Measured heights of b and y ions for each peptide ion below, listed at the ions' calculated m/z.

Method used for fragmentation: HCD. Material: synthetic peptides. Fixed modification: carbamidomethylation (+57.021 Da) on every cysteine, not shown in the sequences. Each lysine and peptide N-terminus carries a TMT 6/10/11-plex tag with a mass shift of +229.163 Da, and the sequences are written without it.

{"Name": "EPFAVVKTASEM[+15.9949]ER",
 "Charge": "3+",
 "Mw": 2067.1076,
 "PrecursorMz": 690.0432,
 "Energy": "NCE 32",
 "moz": [175.119,359.213,615.387,665.910,674.371,701.429,744.945,773.440,809.466,855.458,947.505],
 "ab": [364,1000,364,182,182,273,91,182,364,636,182],
 "annotation": ["y1","b1","b7²⁺","b8²⁺","b4","b9²⁺","b10²⁺","b5","b11²⁺","y13²⁺","b13²⁺"]}

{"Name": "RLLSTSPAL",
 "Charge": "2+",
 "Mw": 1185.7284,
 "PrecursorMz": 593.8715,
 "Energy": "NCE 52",
 "moz": [132.102,203.139,300.192,350.239,386.271,387.224,400.763,444.279,499.355,612.439,699.471,800.519,887.551],
 "ab": [290,370,280,250,1000,30,120,20,150,130,140,130,30],
 "annotation": ["y1","y2","y3","b4²⁺","b1","y4","b5²⁺","b6²⁺","b2","b3","b4","b5","b6"]}

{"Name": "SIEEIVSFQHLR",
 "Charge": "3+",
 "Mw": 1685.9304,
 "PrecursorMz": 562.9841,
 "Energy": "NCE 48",
 "moz": [175.119,213.135,288.203,317.202,425.262,430.286,553.320,559.329,688.371,700.389,787.421,801.456,886.489,900.524],
 "ab": [310,20,140,410,160,420,120,960,1000,100,280,110,100,10],
 "annotation": ["y1","y3²⁺","y2","b1","y3","b2","y4","b3","b4","y5","y6","b5","y7","b6"]}

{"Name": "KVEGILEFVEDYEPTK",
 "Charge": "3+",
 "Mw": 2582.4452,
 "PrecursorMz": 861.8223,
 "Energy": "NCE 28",
 "moz": [287.692,343.752,376.276,408.273,436.784,477.323,493.326,549.868,555.779,574.376,614.389,687.924,703.419,737.458,801.979,815.539,859.492,866.482,941.024,981.509,985.645,1005.545,1098.729,1110.552,1209.620,1227.771,1356.688,1374.840],
 "ab": [100,10,60,40,10,40,80,130,20,1000,390,510,240,480,320,10,600,180,170,130,20,480,20,130,30,20,20,10],
 "annotation": ["y3²⁺","b2²⁺","y1","b3²⁺","b4²⁺","y2","b5²⁺","b6²⁺","y7²⁺","y3","b7²⁺","b8²⁺","y4","b9²⁺","b10²⁺","b3","b11²⁺","y5","b12²⁺","y6","b5","b13²⁺","b6","y7","y8","b7","y9","b8"]}

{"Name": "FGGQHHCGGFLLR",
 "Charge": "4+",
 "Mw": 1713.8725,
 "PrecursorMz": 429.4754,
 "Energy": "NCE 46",
 "moz": [175.119,288.203,298.491,377.239,378.703,401.287,434.260,447.233,491.282,548.355,555.759,605.377,619.340,662.398,756.399,822.429],
 "ab": [1000,733,44,378,67,489,311,67,422,67,22,44,911,67,489,67],
 "annotation": ["y1","y2","b6³⁺","b1","b5²⁺","y3","b2","b6²⁺","b3","y4","b8²⁺","y5","b4","y6","b5","y7"]}